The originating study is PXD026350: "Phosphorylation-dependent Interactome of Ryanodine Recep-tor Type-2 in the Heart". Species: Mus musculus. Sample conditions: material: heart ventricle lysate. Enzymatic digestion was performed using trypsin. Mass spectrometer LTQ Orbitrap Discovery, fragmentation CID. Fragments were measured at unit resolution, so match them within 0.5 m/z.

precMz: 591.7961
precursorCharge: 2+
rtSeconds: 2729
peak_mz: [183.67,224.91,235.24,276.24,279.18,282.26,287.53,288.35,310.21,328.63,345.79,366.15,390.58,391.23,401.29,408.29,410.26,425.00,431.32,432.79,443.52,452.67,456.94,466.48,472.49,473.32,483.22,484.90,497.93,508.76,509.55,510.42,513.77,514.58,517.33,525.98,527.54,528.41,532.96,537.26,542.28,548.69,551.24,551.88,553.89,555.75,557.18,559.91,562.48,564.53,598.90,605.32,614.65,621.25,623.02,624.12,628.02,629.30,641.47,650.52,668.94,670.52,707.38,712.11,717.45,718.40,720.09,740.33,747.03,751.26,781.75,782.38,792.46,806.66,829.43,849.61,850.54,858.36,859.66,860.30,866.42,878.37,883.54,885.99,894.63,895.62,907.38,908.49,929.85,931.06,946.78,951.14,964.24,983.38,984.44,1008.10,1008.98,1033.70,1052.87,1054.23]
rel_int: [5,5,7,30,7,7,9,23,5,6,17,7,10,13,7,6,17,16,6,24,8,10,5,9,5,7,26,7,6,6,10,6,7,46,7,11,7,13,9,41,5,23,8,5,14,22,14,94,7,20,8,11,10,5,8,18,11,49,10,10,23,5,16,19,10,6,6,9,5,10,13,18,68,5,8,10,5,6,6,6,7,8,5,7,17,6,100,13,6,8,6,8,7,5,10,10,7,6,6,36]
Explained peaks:
288.35 y2 +LR
401.29 y3 +L
514.58 y4 +L
629.30 y5 +D
792.46 y6 +Y
907.38 y7 +D
1054.23 y8 +M(+15.99)
276.24 b2 +(+57.02)-AM(+15.99)
391.23 b3 +D
782.38 b6 +YDL
908.49 y7 13C
Interpretation: (+57.02)-AM(+15.99)DYDLLLR (prob. 0.85)
PTMs: carbamidomethylation on the N-terminus and oxidation on M2
Formula: C51H83N13O17S
Calculated mass: 1181.5751 Da
Backbone bonds with an ion: 7 of 8
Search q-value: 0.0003
Observed mass: 1181.578 Da